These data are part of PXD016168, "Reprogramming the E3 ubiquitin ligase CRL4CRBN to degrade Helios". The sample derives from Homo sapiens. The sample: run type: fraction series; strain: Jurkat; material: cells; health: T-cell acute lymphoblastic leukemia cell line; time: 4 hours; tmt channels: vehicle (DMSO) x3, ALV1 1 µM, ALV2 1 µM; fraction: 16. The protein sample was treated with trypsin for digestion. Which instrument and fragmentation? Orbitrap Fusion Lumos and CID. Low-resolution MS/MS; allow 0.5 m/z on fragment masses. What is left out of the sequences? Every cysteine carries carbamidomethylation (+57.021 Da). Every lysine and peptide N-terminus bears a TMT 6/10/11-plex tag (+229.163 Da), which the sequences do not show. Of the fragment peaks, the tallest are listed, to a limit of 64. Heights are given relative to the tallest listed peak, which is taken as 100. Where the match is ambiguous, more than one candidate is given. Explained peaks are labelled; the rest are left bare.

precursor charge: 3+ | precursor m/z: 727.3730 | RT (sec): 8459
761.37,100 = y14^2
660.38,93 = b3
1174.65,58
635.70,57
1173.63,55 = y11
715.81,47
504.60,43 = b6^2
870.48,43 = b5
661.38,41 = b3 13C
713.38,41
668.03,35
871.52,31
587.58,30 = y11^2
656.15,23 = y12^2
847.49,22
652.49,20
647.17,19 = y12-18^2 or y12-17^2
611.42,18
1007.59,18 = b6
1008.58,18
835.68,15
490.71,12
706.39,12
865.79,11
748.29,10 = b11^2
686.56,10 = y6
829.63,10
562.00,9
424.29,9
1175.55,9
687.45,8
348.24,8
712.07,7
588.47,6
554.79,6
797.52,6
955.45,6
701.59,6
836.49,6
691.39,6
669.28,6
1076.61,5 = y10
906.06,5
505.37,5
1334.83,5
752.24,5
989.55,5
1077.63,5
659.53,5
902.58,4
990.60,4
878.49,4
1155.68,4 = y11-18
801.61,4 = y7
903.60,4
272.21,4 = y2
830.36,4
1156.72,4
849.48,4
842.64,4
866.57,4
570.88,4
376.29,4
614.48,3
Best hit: EWDPLHPSSTDMALVPR - 99%
Monoisotopic mass: 2179.0935 Da
Mass error: +1.7 ppm
Share of listed intensity explained: 46%
Cleavages seen: 7 of 16
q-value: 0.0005
Protein match: Holliday junction recognition protein (HJURP, Q8NCD3)
Residues: 214-230
Protein's organism: Homo sapiens
Observed mass: 2179.097 Da